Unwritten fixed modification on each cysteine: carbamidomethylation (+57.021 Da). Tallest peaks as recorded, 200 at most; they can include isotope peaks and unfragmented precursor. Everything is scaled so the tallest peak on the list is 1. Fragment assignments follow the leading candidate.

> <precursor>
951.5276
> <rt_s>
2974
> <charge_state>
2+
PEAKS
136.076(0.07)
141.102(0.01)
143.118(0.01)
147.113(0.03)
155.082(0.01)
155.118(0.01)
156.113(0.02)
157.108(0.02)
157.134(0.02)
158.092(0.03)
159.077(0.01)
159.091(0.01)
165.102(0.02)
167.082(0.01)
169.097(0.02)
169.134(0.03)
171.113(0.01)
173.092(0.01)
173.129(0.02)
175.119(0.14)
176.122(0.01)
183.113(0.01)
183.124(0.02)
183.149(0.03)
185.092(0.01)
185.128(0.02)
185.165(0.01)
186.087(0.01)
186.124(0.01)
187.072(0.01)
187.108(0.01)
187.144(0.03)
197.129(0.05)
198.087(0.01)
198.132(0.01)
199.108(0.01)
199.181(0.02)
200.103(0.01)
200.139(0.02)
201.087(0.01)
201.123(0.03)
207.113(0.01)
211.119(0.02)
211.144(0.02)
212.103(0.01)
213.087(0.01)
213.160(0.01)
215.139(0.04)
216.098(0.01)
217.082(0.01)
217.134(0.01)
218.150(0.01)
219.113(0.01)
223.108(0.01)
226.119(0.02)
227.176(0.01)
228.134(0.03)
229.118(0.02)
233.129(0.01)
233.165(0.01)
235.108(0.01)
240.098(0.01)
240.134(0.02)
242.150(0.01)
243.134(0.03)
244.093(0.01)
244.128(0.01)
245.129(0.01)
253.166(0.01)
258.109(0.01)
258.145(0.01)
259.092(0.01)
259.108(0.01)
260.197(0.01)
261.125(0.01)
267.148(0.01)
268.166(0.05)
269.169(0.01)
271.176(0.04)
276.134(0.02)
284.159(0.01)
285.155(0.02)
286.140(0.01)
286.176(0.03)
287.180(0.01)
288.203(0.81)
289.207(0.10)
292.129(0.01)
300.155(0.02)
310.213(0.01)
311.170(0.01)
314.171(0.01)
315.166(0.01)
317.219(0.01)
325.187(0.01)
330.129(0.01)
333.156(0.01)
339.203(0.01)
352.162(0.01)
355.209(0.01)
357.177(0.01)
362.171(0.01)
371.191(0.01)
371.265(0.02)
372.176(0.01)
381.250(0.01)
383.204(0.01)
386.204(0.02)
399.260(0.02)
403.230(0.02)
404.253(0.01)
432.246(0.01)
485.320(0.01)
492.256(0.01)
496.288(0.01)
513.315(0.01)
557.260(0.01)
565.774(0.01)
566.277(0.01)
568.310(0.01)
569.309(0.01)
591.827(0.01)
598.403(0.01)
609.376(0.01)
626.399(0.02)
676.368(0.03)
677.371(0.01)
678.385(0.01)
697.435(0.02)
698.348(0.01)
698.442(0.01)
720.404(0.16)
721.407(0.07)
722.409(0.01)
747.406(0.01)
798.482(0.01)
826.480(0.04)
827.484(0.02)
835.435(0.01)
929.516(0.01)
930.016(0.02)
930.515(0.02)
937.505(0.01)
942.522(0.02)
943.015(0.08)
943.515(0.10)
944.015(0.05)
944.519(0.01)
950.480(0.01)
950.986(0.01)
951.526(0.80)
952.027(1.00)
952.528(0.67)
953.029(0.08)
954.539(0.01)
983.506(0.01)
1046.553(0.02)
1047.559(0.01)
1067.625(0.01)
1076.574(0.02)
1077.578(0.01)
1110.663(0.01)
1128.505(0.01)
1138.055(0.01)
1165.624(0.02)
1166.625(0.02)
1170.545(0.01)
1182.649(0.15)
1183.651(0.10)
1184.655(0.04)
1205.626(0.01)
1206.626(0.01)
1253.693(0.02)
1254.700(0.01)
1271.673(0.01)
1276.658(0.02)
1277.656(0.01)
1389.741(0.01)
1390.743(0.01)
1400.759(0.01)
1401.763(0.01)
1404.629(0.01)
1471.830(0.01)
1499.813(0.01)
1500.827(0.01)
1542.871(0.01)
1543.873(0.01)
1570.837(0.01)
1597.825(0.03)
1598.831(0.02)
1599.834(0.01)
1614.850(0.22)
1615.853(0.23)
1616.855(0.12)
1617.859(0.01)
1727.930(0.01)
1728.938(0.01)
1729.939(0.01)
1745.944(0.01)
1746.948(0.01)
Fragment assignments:
155.082,int. AT-H2O
157.108,y1-H2O
157.134,int. LA-CO
158.092,y1-NH3
159.077,int. DA-CO
173.092,int. AT
175.119,y1
176.122,y1 M+1
185.128,int. LA
187.072,int. DA
187.144,int. TI-CO
197.129,int. TI-H2O
198.132,int. TI-H2O M+1
199.181,int. IL-CO
201.087,int. AE
201.123,int. LD-CO
211.119,b2-NH3
215.139,int. TI
219.113,int. AF
226.119,int. AAT-H2O
227.176,int. IL
229.118,int. LD
240.098,int. EQ-H2O
242.150,int. QL
244.128,int. AAT
258.109,int. EQ
268.166,int. ATI-H2O
269.169,int. ATI-H2O M+1
271.176,y2-NH3
286.176,int. ATI
287.180,int. ATI M+1
288.203,y2
289.207,y2 M+1
300.155,int. LDA
314.171,int. LAE
357.177,int. QLD
362.171,int. FVD
371.191,int. EQL
383.204,b4-NH3
386.204,y3-NH3
399.260,int. ATIL
403.230,y3
485.320,a5
496.288,b5-NH3
513.315,b5
591.827,b11++
598.403,a6
609.376,b6-NH3
626.399,b6
697.435,b7
698.442,b7 M+1
720.404,y6
721.407,y6 M+1
722.409,y6 M+2
798.482,a8
826.480,b8
827.484,b8 M+1
835.435,y7
937.505,b9-NH3
942.522,p-H2O++
943.015,p-NH3++
943.515,p-NH3++ M+1
944.015,p-NH3++ M+2
944.519,p-NH3++ M+3
951.526,p++
952.027,p++ M+1
952.528,p++ M+2
953.029,p++ M+3
954.539,b9
1067.625,b10
1076.574,y9
1077.578,y9 M+1
1165.624,b11-NH3
1166.625,b11-NH3 M+1
1182.649,b11
1183.651,b11 M+1
1184.655,b11 M+2
1205.626,y10
1206.626,y10 M+1
1253.693,b12
1254.700,b12 M+1
1276.658,y11
1277.656,y11 M+1
1389.741,y12
1390.743,y12 M+1
1400.759,b13
1401.763,b13 M+1
1471.830,a14
1499.813,b14
1500.827,b14 M+1
1597.825,b15-NH3
1598.831,b15-NH3 M+1
1599.834,b15-NH3 M+2
1614.850,b15
1615.853,b15 M+1
1616.855,b15 M+2
1617.859,b15 M+3
1727.930,b16
1728.938,b16 M+1
1729.939,b16 M+2
1745.944,y16
1746.948,y16 M+1
Interpretation: RAATILAEQLDAFVDLR (0.99)
Modified residues: none; Formula: C84H140N24O26; Error: +1.9 ppm; Bonds covered: 13 of 16; Taxon: Aliivibrio salmonicida; Neutral mass: 1901.041 Da; Residues the ladder does not order: A2-I5

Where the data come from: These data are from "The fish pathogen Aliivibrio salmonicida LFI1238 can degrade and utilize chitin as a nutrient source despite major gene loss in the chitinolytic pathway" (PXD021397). This sample is of Aliivibrio salmonicida LFI1238 origin. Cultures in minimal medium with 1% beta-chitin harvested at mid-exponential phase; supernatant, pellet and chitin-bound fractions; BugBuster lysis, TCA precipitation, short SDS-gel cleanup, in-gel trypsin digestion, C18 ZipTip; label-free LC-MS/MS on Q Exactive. The sample: strain: LFI1238; medium: minimal medium with 1% beta-chitin as sole carbon source; time: mid-exponential phase. Proteins were cut into peptides with trypsin. Precursors were fragmented using HCD; instrument: Q Exactive.